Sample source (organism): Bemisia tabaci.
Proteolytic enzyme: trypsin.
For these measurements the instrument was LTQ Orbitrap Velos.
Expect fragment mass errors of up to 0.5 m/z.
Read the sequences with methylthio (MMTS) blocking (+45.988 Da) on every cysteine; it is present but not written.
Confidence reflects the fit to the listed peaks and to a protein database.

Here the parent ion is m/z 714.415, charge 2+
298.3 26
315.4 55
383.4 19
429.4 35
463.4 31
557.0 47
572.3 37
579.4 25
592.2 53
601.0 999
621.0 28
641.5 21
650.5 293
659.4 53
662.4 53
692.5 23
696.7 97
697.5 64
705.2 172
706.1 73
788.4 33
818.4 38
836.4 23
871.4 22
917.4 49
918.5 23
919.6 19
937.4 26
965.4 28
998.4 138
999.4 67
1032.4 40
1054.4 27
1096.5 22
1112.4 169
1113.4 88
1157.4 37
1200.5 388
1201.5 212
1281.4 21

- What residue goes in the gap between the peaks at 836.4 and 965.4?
  The gap comes to 129.0. The residue that fits is glutamate (E), residue mass 129.0.

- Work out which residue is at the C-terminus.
  K (lysine).

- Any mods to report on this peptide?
  Modifications to report: none.

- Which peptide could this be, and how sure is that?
  KVPADVLLEMGKK
Chance of being right: 0.99
Close rivals: nothing close

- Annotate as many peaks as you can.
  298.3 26 unknown
315.4 55 unknown
383.4 19 unknown
429.4 35 unknown
463.4 31 unknown
557.0 47 unknown
572.3 37 unknown
579.4 25 unknown
592.2 53 unknown
601.0 999 y11^2
621.0 28 unknown
641.5 21 unknown
650.5 293 y12^2
659.4 53 unknown
662.4 53 unknown
692.5 23 unknown
696.7 97 unknown
697.5 64 unknown
705.2 172 unknown
706.1 73 unknown
788.4 33 unknown
818.4 38 unknown
836.4 23 b8
871.4 22 unknown
917.4 49 y8
918.5 23 y8+i
919.6 19 unknown
937.4 26 a9
965.4 28 b9
998.4 138 unknown
999.4 67 unknown
1032.4 40 y9
1054.4 27 unknown
1096.5 22 b10
1112.4 169 unknown
1113.4 88 unknown
1157.4 37 unknown
1200.5 388 y11
1201.5 212 y11+i
1281.4 21 unknown

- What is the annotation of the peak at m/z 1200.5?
  Peak at m/z 1200.5, assigned y11: the last 11 residues (PADVLLEMGKK), charge 1+.

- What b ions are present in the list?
  b8, b9 and b10.

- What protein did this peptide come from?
  Carboxylic ester hydrolase (coe2, B3SST2), residues 228 to 240.